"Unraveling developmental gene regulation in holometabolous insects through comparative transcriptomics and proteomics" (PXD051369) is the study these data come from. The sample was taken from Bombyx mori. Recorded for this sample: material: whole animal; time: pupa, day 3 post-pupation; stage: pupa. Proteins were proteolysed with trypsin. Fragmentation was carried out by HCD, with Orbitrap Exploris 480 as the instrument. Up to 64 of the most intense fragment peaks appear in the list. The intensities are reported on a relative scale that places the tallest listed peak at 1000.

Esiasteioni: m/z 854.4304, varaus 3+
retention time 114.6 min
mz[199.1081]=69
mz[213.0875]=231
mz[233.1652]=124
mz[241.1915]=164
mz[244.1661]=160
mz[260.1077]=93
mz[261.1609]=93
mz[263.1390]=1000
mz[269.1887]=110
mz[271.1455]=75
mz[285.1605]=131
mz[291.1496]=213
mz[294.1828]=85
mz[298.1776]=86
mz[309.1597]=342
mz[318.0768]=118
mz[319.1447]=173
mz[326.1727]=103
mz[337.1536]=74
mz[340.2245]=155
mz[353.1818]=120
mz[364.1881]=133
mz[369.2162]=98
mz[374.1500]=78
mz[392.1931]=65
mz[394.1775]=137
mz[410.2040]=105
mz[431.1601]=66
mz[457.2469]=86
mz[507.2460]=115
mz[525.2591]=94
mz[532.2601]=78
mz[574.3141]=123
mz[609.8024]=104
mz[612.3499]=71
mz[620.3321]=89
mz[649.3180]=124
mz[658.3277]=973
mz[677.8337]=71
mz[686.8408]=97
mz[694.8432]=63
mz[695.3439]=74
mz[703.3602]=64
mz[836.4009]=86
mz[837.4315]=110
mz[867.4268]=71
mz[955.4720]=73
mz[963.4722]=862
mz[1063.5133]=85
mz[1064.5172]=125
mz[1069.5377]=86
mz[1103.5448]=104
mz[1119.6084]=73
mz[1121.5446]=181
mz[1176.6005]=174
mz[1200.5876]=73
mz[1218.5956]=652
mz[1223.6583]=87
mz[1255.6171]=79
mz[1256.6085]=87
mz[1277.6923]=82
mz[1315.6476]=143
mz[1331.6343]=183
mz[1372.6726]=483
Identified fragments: 263.1390 = y2; 364.1881 = y3; 836.4009 = b8; 1063.5133 = b11; 532.2601 = b11²⁺; 1176.6005 = b12; 694.8432 = b14²⁺; 1256.6085 = b13-NH3; 867.4268 = b17-H2O²⁺; 695.3439 = b14²⁺ 13C
Match: (ac)-KAVGHDGEVAGLPDIYSWFITPF (0.30)
Observed mass: 2560.269 Da